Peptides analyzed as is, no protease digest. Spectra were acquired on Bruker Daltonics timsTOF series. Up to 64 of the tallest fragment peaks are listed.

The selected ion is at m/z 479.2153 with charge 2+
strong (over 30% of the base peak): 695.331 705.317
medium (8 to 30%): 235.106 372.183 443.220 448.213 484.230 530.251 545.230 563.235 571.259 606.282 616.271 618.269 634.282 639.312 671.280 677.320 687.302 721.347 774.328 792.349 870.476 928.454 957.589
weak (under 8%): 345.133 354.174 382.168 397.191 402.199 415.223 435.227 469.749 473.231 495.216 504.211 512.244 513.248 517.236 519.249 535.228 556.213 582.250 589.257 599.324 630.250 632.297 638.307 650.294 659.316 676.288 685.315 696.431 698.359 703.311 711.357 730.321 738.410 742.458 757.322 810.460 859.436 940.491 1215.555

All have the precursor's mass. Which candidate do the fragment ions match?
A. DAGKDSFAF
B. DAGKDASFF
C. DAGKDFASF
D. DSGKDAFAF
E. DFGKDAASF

E fits best. b and y ions matched: 2 for A, 2 for B, 4 for C, 2 for D and 7 for E.

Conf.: very strong, 99%
Peak assignments:
a2 235.106
internal-DAAS 345.133
internal-GKDA 372.183
b4 448.213
b5-H2O 545.230
b5 563.235
a6 606.282
b6-H2O 616.271
b6 634.282
y6 638.307
y7-H2O 677.320
b7-H2O 687.302
y7 695.331
b7 705.317
b8-H2O 774.328
b8 792.349